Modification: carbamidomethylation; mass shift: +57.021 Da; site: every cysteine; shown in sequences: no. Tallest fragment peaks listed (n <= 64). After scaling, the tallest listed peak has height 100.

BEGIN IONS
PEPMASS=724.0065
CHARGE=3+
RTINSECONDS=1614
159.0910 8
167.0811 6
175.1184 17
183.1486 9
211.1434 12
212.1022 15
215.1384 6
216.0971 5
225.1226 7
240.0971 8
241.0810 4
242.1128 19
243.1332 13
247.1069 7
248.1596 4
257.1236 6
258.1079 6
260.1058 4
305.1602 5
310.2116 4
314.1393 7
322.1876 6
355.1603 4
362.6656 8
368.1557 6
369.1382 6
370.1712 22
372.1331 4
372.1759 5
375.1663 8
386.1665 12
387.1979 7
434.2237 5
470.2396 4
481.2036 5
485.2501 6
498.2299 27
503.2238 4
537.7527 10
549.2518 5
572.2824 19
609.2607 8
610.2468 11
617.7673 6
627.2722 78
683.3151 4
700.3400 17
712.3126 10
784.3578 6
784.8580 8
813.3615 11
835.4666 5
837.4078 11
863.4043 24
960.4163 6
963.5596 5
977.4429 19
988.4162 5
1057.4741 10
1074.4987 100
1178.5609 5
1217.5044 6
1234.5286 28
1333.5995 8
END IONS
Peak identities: 175.1184 is y1 +R | 322.1876 is y2 +F | 485.2501 is y3 +Y | 572.2824 is y4 +S | 700.3400 is y5 +Q | 863.4043 is y6 +Y | 977.4429 is y7 +N | 1074.4987 is y8 +P | 537.7527 is y8²⁺ | 1234.5286 is y9 +C | 617.7673 is y9²⁺ | 1333.5995 is y10 +V | 242.1128 is b2 +[Delta:H(2)C(2)]-SQ | 370.1712 is b3 +Q | 498.2299 is b4 +Q | 627.2722 is b5 +E | 837.4078 is b7 +PL | 305.1602 is y2-NH3 | 683.3151 is y5-NH3 | 960.4163 is y7-NH3 | 1057.4741 is y8-NH3 | 1217.5044 is y9-NH3 | 481.2036 is b4-NH3 | 609.2607 is b5-H2O | 610.2468 is b5-NH3 | 183.1486 is PL-CO internal | 211.1434 is PL internal | 212.1022 is PN internal | 216.0971 is QS internal | 240.0971 is QE-H2O internal | 257.1236 is QQ internal | 258.1079 is QE internal | 260.1058 is VC internal | 310.2116 is PLV internal | 355.1603 is QEP internal | 368.1557 is QQE-H2O internal | 372.1331 is CPN internal | 375.1663 is PNY internal | 386.1665 is QQE internal | 470.2396 is PLVC internal | 503.2238 is PNYQ internal
Interpretation: [Delta:H(2)C(2)]-SQQQEPLVCPNYQSYFR [fairly high, 85%]
Precursor mass error: +1.3 ppm | Intensity explained: 79% | Bonds covered: 14 of 16 | Precursor neutral mass: 2168.998 Da | Stretches of unproven order: S1-Q2, P6-L7

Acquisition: Species: Mus musculus. Recorded for this sample: treatment: anti-MCCA antibody pull-down. enzyme=trypsin. MS2 spectra: HCD, acquired on Q Exactive.